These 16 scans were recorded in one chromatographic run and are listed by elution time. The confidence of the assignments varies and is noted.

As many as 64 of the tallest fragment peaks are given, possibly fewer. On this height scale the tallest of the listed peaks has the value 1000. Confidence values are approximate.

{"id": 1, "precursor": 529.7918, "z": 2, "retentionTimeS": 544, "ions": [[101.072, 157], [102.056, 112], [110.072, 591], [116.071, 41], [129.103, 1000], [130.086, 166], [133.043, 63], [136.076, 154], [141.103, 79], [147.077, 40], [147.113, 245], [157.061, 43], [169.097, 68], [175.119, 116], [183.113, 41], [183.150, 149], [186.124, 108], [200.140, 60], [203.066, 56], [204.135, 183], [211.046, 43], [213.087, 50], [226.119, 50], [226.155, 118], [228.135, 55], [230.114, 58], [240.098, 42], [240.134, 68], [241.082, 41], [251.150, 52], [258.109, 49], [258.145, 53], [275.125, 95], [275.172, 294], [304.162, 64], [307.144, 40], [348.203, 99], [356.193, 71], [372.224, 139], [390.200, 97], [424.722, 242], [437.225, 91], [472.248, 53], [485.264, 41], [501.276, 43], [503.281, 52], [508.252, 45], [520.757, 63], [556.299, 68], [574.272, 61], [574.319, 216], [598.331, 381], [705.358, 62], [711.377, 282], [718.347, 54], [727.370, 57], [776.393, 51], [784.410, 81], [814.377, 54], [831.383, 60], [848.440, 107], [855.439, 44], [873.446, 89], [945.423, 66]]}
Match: PLHHAIDAGK
Certainty: 0.99
Molecular formula: C47H75N15O13
Precursor mass error: +2.0 ppm
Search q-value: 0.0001
Cleavage: one end was not made by the enzyme
Ions assigned: 147.113 y_1+; 204.135 y_2+; 275.172 y_3+; 390.200 y_4+; 503.281 y_5+; 574.319 y_6+; 711.377 y_7+; 356.193 y_7++; 848.440 y_8+; 424.722 y_8++; 348.203 b_3+; 485.264 b_4+; 556.299 b_5+; 784.410 b_7+; 855.439 b_8+; 129.103 y_1-H2O+; 130.086 y_1-NH3+; 186.124 y_2-H2O+; 258.145 y_3-NH3+; 183.150 a_2+; 251.150 LH internal; 275.125 HH internal; 110.072 immonium H

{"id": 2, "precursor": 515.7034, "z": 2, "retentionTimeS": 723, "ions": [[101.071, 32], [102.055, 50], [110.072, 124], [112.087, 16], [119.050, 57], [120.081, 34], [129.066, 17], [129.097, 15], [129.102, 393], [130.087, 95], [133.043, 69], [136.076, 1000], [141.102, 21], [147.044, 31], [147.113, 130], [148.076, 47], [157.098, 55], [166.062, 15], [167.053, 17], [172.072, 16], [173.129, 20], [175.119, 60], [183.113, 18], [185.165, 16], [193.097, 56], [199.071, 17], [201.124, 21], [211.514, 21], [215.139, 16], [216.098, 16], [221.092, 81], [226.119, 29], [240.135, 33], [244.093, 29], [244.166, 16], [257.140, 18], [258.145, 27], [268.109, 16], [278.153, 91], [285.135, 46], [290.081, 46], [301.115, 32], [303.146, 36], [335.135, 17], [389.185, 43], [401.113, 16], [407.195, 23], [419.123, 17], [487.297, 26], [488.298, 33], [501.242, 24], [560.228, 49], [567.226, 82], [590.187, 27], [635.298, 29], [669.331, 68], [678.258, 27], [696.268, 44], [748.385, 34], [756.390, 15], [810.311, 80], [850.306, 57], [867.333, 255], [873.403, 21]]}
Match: YGNEC[Carbamidomethyl]EMK
Certainty: 0.99
Molecular formula: C41H63N11O16S2
Precursor mass error: +2.6 ppm
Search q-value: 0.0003
Cleavage: one end was not made by the enzyme
Ions assigned: 147.113 y_1+; 278.153 y_2+; 407.195 y_3+; 567.226 y_4+; 696.268 y_5+; 810.311 y_6+; 867.333 y_7+; 221.092 b_2+; 335.135 b_3+; 129.102 y_1-H2O+; 130.087 y_1-NH3+; 389.185 y_3-H2O+; 678.258 y_5-H2O+; 850.306 y_7-NH3+; 193.097 a_2+; 172.072 GN internal; 216.098 NE-CO internal; 244.093 NE internal; 290.081 EC[Carbamidomethyl] internal; 301.115 GNE internal; 401.113 EC[Carbamidomethyl]E-H2O internal; 419.123 EC[Carbamidomethyl]E internal; 102.055 immonium E; 133.043 immonium C(cam); 136.076 immonium Y

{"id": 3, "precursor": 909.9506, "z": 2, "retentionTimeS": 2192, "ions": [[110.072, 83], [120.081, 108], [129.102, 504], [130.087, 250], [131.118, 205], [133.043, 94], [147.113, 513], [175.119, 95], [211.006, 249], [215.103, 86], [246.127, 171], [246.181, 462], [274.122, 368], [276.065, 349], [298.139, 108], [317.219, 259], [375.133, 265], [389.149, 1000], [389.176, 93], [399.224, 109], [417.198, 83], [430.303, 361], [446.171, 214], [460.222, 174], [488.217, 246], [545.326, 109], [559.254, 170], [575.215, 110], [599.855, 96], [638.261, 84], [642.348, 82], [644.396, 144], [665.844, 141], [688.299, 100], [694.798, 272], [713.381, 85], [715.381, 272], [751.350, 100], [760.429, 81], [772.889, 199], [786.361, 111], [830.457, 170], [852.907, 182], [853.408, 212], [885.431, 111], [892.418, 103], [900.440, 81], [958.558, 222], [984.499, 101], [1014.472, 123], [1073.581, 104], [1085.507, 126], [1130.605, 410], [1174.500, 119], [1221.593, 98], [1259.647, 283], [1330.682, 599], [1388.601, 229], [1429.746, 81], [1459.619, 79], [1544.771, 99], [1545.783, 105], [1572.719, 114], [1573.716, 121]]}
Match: IC[Carbamidomethyl]DVAEGDKADVDLAVK via the M+1 peak
Certainty: 0.99
Molecular formula: C76H128N20O29S
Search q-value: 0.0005
Ions assigned: 147.113 y_1+; 246.181 y_2+; 317.219 y_3+; 430.303 y_4+; 545.326 y_5+; 644.396 y_6+; 830.457 y_8+; 958.558 y_9+; 1073.581 y_10+; 1130.605 y_11+; 1259.647 y_12+; 1330.682 y_13+; 665.844 y_13++; 1429.746 y_14+; 715.381 y_14++; 1544.771 y_15+; 772.889 y_15++; 852.907 y_16++; 274.122 b_2+; 389.149 b_3+; 488.217 b_4+; 559.254 b_5+; 688.299 b_6+; 1174.500 b_11+; 1388.601 b_13+; 694.798 b_13++; 751.350 b_14++; 1572.719 b_15+; 129.102 y_1-H2O+; 130.087 y_1-NH3+; 246.127 a_2+; 460.222 a_4+; 900.440 precursor-H2O++; 215.103 DV internal; 276.065 C[Carbamidomethyl]D internal; 375.133 C[Carbamidomethyl]DV internal; 399.224 VDLA internal; 446.171 C[Carbamidomethyl]DVA internal; 133.043 immonium C(cam); 853.408 y_16++ isotope; 1545.783 y_15+ isotope; 1573.716 b_15+ isotope

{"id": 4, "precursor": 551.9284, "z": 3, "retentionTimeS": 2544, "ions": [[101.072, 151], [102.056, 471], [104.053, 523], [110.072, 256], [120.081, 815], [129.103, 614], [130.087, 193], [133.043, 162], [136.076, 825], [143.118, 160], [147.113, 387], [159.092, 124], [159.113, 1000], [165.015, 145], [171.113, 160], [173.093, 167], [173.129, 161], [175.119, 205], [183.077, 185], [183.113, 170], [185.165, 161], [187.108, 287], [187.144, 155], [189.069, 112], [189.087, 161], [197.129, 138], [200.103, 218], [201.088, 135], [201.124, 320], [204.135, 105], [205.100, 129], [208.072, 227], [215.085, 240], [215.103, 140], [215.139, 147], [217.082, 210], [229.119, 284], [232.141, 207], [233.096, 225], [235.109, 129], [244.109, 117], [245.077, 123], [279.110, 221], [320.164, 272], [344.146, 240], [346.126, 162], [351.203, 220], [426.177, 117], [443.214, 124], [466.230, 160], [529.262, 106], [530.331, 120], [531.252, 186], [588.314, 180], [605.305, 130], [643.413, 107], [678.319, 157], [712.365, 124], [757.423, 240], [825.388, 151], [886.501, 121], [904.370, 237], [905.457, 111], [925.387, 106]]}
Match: KN[Deamidated]GVEC[Carbamidomethyl]FETPTGWK
Certainty: 0.45
Ions assigned: 147.113 y_1+; 588.314 y_5+; 529.262 b_5+; 129.103 y_1-H2O+; 130.087 y_1-NH3+; 102.056 immonium E; 120.081 immonium F; 133.043 immonium C(cam); 159.092 immonium W

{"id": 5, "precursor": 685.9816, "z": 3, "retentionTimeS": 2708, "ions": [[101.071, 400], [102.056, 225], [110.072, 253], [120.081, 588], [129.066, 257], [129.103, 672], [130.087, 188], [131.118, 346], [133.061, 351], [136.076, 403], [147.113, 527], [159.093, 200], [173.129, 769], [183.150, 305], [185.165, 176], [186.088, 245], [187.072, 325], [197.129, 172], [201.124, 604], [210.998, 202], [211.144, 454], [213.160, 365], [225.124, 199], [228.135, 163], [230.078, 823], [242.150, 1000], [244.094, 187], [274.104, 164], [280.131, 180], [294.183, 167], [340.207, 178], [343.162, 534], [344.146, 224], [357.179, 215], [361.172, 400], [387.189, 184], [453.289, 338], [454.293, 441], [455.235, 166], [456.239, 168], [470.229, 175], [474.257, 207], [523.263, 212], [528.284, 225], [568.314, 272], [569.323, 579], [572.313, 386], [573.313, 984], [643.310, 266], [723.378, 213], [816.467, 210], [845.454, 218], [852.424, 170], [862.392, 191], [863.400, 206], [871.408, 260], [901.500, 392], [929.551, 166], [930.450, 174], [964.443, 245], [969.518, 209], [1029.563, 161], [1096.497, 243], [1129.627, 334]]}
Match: GAGESEGIMKDEESLNSFR
Certainty: 0.90
Molecular formula: C84H134N24O34S
Precursor mass error: +0.7 ppm
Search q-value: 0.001
Cleavage: one end was not made by the enzyme
Ions assigned: 523.263 y_4+; 723.378 y_6+; 852.424 y_7+; 1096.497 y_9+; 871.408 y_15++; 964.443 y_17++; 129.066 b_2+; 186.088 b_3+; 101.071 a_2+; 102.056 immonium E; 120.081 immonium F

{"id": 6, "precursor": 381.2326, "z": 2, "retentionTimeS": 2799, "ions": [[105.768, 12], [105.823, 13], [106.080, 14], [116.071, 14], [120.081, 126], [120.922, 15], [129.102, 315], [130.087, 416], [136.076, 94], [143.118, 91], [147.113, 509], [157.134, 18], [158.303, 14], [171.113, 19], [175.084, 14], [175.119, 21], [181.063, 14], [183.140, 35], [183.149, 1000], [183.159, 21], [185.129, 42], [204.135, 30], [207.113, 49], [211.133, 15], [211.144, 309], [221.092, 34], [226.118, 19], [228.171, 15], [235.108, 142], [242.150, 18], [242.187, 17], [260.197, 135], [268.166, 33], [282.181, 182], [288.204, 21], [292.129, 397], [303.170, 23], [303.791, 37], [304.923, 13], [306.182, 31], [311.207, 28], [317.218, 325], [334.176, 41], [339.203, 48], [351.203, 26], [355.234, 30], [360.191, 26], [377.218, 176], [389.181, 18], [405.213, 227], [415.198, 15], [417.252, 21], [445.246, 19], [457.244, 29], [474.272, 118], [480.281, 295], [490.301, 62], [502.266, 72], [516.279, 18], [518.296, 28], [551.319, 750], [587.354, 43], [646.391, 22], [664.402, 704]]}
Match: PIAYGIK
Certainty: 0.70
Other contenders: PLAYGIK - 0.25
Ions assigned (first sequence): 147.113 y_1+; 260.197 y_2+; 317.218 y_3+; 480.281 y_4+; 551.319 y_5+; 664.402 y_6+; 211.144 b_2+; 282.181 b_3+; 445.246 b_4+; 502.266 b_5+; 129.102 y_1-H2O+; 130.087 y_1-NH3+; 242.187 y_2-H2O+; 183.149 a_2+; 417.252 a_4+; 474.272 a_5+; 143.118 GI-CO internal; 157.134 IA-CO internal; 171.113 GI internal; 185.129 IA internal; 207.113 AY-CO internal; 221.092 YG internal; 235.108 AY internal; 292.129 AYG internal; 334.176 YGI internal; 405.213 IAYG internal; 136.076 immonium Y

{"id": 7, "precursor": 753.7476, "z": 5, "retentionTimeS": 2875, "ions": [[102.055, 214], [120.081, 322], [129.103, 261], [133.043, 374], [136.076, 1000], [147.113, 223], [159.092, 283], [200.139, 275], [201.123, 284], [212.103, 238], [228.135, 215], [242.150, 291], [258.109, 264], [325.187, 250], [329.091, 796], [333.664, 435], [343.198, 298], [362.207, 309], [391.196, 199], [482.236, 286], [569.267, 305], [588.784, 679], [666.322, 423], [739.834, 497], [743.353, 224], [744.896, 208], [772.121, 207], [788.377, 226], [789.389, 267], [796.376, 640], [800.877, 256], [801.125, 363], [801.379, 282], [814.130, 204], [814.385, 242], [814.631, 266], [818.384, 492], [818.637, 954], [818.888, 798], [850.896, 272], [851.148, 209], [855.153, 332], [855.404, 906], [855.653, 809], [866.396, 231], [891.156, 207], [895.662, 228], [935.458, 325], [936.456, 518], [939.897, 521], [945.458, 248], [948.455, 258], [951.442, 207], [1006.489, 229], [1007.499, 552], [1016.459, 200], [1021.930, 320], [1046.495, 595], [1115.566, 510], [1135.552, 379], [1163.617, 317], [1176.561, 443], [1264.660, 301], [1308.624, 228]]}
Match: EGC[Carbamidomethyl]FADNHNDNARPLANYLLNDRDPTNPSYSGR via the M+1 peak
Certainty: 0.55
Ions assigned: 482.236 y_4+; 569.267 y_5+; 666.322 y_6+; 333.664 y_6++; 739.834 y_13++; 796.376 y_14++; 329.091 b_3-H2O+; 939.897 b_17-H2O++; 1021.930 b_18-NH3++; 102.055 a_1+; 391.196 NYL internal; 120.081 immonium F; 133.043 immonium C(cam); 136.076 immonium Y

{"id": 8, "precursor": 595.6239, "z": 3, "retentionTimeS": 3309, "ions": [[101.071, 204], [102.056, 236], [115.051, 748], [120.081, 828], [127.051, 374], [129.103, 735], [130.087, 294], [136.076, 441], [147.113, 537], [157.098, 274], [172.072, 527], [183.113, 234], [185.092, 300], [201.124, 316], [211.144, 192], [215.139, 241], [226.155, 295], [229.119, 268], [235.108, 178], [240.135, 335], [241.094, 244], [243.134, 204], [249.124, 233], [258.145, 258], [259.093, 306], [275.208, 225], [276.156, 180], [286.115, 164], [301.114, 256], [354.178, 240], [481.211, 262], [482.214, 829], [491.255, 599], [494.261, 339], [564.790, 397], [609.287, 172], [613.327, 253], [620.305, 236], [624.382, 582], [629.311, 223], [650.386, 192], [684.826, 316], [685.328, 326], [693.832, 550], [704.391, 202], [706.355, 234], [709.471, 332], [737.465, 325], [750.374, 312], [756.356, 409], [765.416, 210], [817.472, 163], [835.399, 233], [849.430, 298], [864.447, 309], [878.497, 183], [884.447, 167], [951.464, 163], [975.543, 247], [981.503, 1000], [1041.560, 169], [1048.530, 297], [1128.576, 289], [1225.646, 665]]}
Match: GGGNLEEFPKFDFAEK
Certainty: 0.99
Molecular formula: C82H117N19O26
Precursor mass error: +4.6 ppm
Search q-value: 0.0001
Cleavage: one end was not made by the enzyme
Ions assigned: 147.113 y_1+; 276.156 y_2+; 494.261 y_4+; 609.287 y_5+; 756.356 y_6+; 884.447 y_7+; 981.503 y_8+; 491.255 y_8++; 1128.576 y_9+; 564.790 y_9++; 629.311 y_10++; 693.832 y_11++; 750.374 y_12++; 115.051 b_2+; 172.072 b_3+; 286.115 b_4+; 129.103 y_1-H2O+; 130.087 y_1-NH3+; 258.145 y_2-H2O+; 620.305 y_10-H2O++; 684.826 y_11-H2O++; 215.139 LE-CO internal; 226.155 PK internal; 243.134 LE internal; 259.093 EE internal; 481.211 FDFA internal; 706.355 PKFDFA internal; 102.056 immonium E; 120.081 immonium F; 685.328 y_11-H2O++ isotope

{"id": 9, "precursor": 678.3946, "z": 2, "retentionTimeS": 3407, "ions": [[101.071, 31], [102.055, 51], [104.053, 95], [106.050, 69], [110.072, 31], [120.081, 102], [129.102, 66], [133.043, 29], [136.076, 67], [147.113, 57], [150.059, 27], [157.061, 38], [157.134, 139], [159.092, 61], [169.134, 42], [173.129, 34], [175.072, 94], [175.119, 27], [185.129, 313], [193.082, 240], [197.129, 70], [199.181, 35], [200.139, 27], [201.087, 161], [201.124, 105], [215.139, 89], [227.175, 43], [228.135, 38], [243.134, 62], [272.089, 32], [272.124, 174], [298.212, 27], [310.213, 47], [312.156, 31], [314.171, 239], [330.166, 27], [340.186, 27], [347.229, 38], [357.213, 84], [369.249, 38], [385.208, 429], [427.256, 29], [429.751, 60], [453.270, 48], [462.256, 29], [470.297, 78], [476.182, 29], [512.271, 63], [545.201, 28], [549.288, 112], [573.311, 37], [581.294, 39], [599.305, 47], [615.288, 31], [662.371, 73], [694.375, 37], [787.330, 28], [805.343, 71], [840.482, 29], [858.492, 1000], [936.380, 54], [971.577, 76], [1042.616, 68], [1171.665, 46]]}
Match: LAEAIPVISDSIK
Certainty: 0.99
Molecular formula: C61H106N14O20
Precursor mass error: +2.8 ppm
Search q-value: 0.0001
Cleavage: one end was not made by the enzyme
Ions assigned: 147.113 y_1+; 347.229 y_3+; 462.256 y_4+; 549.288 y_5+; 662.371 y_6+; 858.492 y_8+; 429.751 y_8++; 971.577 y_9+; 1042.616 y_10+; 1171.665 y_11+; 185.129 b_2+; 314.171 b_3+; 385.208 b_4+; 129.102 y_1-H2O+; 840.482 y_8-H2O+; 157.134 a_2+; 357.213 a_4+; 169.134 PV-CO internal; 173.129 IS-CO internal; 197.129 PV internal; 201.087 AE internal; 201.124 IS internal; 272.124 AEA internal; 310.213 IPV internal; 512.271 PVISD internal; 599.305 PVISDS internal; 102.055 immonium E

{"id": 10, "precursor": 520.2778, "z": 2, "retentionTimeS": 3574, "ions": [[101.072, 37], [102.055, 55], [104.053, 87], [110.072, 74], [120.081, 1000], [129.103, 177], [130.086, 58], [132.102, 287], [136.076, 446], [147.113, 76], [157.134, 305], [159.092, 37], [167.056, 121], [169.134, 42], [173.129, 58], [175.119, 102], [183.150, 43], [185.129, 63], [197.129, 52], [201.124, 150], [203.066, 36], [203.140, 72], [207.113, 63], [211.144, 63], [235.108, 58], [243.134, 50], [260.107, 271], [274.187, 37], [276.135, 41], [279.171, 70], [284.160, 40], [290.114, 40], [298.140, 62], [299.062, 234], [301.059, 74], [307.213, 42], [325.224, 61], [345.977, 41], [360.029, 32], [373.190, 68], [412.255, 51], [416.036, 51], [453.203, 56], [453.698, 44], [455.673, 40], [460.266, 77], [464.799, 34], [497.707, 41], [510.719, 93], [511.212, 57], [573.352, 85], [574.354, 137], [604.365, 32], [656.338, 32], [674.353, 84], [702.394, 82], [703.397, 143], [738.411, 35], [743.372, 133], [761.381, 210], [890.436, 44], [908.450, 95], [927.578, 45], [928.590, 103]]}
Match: KPVSFDSFL
Certainty: 0.99
Molecular formula: C50H74N10O14
Precursor mass error: +2.4 ppm
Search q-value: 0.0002
Cleavage: one end was not made by the enzyme
Ions assigned: 132.102 y_1+; 279.171 y_2+; 325.224 b_3+; 412.255 b_4+; 674.353 b_6+; 761.381 b_7+; 908.450 b_8+; 307.213 b_3-H2O+; 656.338 b_6-H2O+; 743.372 b_7-H2O+; 890.436 b_8-H2O+; 284.160 PVS internal; 120.081 immonium F

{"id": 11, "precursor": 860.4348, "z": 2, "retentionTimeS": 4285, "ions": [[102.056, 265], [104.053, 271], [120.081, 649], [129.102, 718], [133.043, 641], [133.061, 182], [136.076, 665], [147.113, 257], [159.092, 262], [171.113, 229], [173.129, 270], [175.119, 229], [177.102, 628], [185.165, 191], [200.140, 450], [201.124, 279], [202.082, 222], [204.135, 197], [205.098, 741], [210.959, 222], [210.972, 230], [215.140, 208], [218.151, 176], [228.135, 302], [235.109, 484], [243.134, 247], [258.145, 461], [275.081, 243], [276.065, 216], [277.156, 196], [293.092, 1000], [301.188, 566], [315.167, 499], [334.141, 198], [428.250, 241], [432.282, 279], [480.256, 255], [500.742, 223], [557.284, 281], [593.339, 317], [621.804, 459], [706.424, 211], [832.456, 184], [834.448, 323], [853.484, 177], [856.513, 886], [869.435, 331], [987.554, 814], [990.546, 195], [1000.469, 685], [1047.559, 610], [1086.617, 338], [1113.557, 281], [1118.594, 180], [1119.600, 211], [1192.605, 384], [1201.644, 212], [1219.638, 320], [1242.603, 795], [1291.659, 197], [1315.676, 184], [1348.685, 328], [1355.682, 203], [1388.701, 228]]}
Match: GFEANDVMPDIVTLAK
Certainty: 0.99
Molecular formula: C76H122N18O25S
Precursor mass error: +0.1 ppm
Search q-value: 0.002
Cleavage: one end was not made by the enzyme
Ions assigned: 147.113 y_1+; 218.151 y_2+; 432.282 y_4+; 856.513 y_8+; 987.554 y_9+; 1086.617 y_10+; 1201.644 y_11+; 1315.676 y_12+; 205.098 b_2+; 334.141 b_3+; 129.102 y_1-H2O+; 200.140 y_2-H2O+; 201.124 y_2-NH3+; 177.102 a_2+; 102.056 immonium E; 104.053 immonium M; 120.081 immonium F

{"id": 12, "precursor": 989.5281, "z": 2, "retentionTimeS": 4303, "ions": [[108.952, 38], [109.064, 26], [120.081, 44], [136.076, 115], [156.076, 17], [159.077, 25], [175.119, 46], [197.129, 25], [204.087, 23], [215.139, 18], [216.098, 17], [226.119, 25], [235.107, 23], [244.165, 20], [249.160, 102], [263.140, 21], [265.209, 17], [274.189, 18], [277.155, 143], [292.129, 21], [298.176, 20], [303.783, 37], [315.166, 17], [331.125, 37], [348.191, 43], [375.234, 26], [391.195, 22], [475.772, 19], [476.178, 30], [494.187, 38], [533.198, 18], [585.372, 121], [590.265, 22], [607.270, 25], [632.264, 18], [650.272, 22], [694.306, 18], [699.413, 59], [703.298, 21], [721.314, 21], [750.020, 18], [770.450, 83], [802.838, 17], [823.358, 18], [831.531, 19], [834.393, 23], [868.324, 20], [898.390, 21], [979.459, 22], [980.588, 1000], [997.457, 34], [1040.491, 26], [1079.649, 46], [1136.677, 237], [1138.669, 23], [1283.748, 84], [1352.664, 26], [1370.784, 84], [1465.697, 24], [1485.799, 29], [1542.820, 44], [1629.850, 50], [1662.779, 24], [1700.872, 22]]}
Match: LYASGDSFGVPIANPLTVR via the M+1 peak
Certainty: 0.99
Molecular formula: C90H141N23O27
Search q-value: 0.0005
Ions assigned: 175.119 y_1+; 274.189 y_2+; 375.234 y_3+; 585.372 y_5+; 699.413 y_6+; 770.450 y_7+; 980.588 y_9+; 1079.649 y_10+; 1136.677 y_11+; 1283.748 y_12+; 1370.784 y_13+; 1485.799 y_14+; 1542.820 y_15+; 1629.850 y_16+; 1700.872 y_17+; 277.155 b_2+; 348.191 b_3+; 607.270 b_6+; 694.306 b_7+; 898.390 b_9+; 997.457 b_10+; 823.358 b_8-H2O+; 979.459 b_10-H2O+; 249.160 a_2+; 159.077 AS internal; 197.129 VP internal; 215.139 LT internal; 216.098 ASG internal; 235.107 YA internal; 292.129 SFG internal; 331.125 ASGD internal; 391.195 SFGV internal; 120.081 immonium F; 136.076 immonium Y

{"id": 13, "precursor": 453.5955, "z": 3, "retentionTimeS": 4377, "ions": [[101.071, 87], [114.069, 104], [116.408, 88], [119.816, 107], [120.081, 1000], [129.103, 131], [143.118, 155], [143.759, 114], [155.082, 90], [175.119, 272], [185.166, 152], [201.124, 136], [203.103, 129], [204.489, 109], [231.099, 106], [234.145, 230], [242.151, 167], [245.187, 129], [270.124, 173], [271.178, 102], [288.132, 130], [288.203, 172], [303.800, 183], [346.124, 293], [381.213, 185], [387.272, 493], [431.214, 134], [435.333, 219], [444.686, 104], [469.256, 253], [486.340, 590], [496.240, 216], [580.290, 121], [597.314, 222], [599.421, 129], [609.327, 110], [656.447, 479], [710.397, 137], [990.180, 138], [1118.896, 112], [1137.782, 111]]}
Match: TEDIPFGLVVIR
Certainty: 0.99
Molecular formula: C63H103N15O18
Precursor mass error: +3.0 ppm
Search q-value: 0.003
Cleavage: one end was not made by the enzyme
Ions assigned: 175.119 y_1+; 288.203 y_2+; 387.272 y_3+; 486.340 y_4+; 599.421 y_5+; 656.447 y_6+; 231.099 b_2+; 346.124 b_3+; 271.178 y_2-NH3+; 203.103 a_2+; 120.081 immonium F

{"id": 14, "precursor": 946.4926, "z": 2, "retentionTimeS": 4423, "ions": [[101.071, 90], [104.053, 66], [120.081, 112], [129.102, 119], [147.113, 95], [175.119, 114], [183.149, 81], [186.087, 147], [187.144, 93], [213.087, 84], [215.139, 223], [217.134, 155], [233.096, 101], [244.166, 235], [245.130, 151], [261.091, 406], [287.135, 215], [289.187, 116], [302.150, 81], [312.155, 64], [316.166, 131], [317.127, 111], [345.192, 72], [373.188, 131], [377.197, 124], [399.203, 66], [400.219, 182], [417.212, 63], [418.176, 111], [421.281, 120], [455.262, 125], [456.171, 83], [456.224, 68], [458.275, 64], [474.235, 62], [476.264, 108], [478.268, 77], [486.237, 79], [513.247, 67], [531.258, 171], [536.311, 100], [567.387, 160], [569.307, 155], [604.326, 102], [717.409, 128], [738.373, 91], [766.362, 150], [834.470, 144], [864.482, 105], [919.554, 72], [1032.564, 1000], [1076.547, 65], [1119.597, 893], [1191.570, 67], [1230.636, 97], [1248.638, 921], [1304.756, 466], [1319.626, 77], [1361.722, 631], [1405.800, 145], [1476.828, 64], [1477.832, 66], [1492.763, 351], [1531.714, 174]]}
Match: LTGQMLESPAM[Oxidation]VK[Methyl]VMAR
Certainty: 0.85
Molecular formula: C80H142N22O24S3
Precursor mass error: -1.2 ppm
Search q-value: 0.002
Ions assigned: 175.119 y_1+; 377.197 y_3+; 476.264 y_4+; 864.482 y_7+; 1032.564 y_9+; 1119.597 y_10+; 1248.638 y_11+; 1361.722 y_12+; 1492.763 y_13+; 215.139 b_2+; 400.219 b_4+; 531.258 b_5+; 1230.636 y_11-H2O+; 738.373 y_13-NH3++; 513.247 b_5-H2O+; 187.144 a_2+; 244.166 a_3+; 186.087 GQ internal; 245.130 ML internal; 287.135 TGQ internal; 317.127 GQM internal; 373.188 QML internal; 418.176 TGQM internal; 101.071 immonium Q; 104.053 immonium M

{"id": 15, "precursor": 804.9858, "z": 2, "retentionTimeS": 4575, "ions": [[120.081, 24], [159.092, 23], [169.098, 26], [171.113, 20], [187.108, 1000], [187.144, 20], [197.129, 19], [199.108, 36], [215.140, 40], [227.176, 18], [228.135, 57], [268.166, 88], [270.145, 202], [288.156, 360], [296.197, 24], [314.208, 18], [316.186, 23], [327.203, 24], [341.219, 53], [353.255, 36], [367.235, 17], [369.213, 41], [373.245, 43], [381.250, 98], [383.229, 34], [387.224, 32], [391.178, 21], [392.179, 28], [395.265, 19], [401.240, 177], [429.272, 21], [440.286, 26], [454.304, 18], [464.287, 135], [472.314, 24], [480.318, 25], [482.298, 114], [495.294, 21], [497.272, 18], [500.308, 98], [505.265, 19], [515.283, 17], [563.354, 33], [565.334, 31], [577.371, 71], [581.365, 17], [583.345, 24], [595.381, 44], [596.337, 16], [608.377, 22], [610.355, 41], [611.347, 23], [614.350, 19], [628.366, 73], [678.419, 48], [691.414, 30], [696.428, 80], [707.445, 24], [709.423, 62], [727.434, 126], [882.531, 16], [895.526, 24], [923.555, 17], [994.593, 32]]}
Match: SSIIVQVPAVITITPA
Certainty: 0.99
Molecular formula: C74H129N17O22
Precursor mass error: +4.5 ppm
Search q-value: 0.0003
Cleavage: one end was not made by the enzyme
Ions assigned: 187.108 y_2+; 882.531 y_9+; 288.156 b_3+; 401.240 b_4+; 500.308 b_5+; 628.366 b_6+; 727.434 b_7+; 895.526 b_9+; 994.593 b_10+; 169.098 y_2-H2O+; 696.428 y_7-H2O+; 270.145 b_3-H2O+; 383.229 b_4-H2O+; 482.298 b_5-H2O+; 610.355 b_6-H2O+; 611.347 b_6-NH3+; 709.423 b_7-H2O+; 373.245 a_4+; 472.314 a_5+; 171.113 AV internal; 187.144 IT-CO internal; 197.129 VP internal; 199.108 TP internal; 215.140 IT internal; 227.176 II internal; 228.135 VQ internal; 268.166 VPA internal; 296.197 SII-H2O internal; 314.208 SII internal; 316.186 TIT internal; 327.203 VQV internal; 341.219 IVQ internal; 367.235 VPAV internal; 381.250 PAVI internal; 429.272 ITIT internal; 440.286 IVQV internal; 454.304 IIVQ internal; 595.381 PAVITI internal

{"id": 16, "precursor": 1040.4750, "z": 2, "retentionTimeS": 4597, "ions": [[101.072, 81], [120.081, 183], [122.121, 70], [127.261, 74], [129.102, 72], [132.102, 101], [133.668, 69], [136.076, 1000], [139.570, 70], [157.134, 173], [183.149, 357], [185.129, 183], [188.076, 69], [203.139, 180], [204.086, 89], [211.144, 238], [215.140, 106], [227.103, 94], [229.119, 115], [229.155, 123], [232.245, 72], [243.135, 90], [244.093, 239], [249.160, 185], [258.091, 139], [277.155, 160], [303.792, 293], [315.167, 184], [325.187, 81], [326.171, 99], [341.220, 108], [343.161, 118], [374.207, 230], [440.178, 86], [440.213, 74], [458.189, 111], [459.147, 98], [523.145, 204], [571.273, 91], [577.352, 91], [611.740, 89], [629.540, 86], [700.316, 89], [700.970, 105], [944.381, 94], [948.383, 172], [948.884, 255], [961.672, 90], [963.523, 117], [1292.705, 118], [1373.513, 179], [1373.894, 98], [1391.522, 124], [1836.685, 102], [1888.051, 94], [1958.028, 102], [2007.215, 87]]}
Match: GADVDLEDEGEC[Carbamidomethyl]TPLYIAI
Certainty: 0.99
Molecular formula: C89H138N20O35S
Precursor mass error: +0.0 ppm
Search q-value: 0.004
Cleavage: one end was not made by the enzyme
Ions assigned: 132.102 y_1+; 203.139 y_2+; 244.093 b_3+; 343.161 b_4+; 458.189 b_5+; 571.273 b_6+; 700.316 b_7+; 944.381 b_9+; 1391.522 b_13+; 185.129 y_2-H2O+; 440.178 b_5-H2O+; 1373.513 b_13-H2O+; 101.072 a_2+; 315.167 a_4+; 374.207 PLY internal; 136.076 immonium Y

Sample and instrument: The specimen is from Actinia fragacea. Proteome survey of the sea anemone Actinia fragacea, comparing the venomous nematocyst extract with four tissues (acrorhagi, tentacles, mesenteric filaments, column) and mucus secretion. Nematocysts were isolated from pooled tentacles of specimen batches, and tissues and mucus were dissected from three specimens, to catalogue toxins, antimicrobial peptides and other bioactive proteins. Sample conditions: extract: SDT buffer protein extract, trypsin digest. Cleavage enzyme: trypsin. The instrument in this experiment was Q Exactive HF; ions were fragmented by HCD.